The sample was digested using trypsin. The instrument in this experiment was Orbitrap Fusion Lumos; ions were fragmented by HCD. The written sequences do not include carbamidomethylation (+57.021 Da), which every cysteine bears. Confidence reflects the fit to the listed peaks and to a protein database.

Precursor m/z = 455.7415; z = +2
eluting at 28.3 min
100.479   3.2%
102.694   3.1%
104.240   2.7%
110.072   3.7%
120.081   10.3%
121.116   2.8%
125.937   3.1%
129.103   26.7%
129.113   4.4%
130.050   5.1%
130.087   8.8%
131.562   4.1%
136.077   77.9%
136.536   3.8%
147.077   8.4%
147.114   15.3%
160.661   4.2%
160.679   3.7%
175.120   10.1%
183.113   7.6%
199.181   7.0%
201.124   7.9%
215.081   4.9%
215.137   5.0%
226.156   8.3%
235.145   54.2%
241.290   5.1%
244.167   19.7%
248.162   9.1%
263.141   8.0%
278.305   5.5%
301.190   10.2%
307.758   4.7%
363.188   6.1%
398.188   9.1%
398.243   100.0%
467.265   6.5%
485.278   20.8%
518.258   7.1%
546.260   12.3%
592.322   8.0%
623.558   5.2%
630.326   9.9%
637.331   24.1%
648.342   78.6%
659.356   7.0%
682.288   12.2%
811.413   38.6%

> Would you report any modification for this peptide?
None.

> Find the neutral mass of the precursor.
Using (m/z − 1.00728) × 2, the mass is 909.468 Da.

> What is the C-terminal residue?
Lysine, i.e. K.

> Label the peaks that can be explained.
147.11 y1
244.17 y2
301.19 y3
398.24 y4
485.28 y5
648.34 y6
811.41 y7
263.14 b2
129.10 y1-18
130.09 y1-17
226.16 y2-18
467.27 y5-18
630.33 y6-18
235.15 a2
136.08 Imm-Y

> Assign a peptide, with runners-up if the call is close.
VYYSPGPK [0.99]

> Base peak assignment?
The ion y4 accounts for m/z 398.243: the last 4 residues (PGPK), charge 1+.

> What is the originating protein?
Protein SCO1 homolog, mitochondrial (SCO1, O75880), residues 243 to 250.